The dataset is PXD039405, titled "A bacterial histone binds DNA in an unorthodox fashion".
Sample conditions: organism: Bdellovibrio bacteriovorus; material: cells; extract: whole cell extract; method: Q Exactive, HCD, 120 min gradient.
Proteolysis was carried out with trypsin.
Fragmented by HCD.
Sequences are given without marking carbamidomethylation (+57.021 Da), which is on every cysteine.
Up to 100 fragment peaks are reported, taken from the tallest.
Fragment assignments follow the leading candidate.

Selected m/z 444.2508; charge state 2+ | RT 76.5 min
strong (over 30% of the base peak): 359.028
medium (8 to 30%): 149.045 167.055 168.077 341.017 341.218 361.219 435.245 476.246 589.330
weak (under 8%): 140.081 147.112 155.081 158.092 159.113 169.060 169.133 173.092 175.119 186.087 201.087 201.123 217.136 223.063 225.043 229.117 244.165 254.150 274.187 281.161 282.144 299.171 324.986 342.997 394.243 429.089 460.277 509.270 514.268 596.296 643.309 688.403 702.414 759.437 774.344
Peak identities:
  175.12 y_1 +R
  274.19 y_2 +V
  361.22 y_3 +S
  476.25 y_4 +D
  589.33 y_5 +L
  702.41 y_6 +I
  759.44 y_7 +G
  186.09 b_2 +QG
  299.17 b_3 +I
  168.08 b_2-H2O
  169.06 b_2-NH3
  281.16 b_3-H2O
  282.14 b_3-NH3
  394.24 b_4-H2O
  509.27 b_5-H2O
  158.09 a_2
  435.25 parent-H2O 2+
Peptide matches:
- QGILDSVR	90%
- QGIIDSVR	10%
Mass error: -0.2 ppm
Intensity explained: 39%
Bonds covered: 7 of 7
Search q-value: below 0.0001
Observed mass: 886.487 Da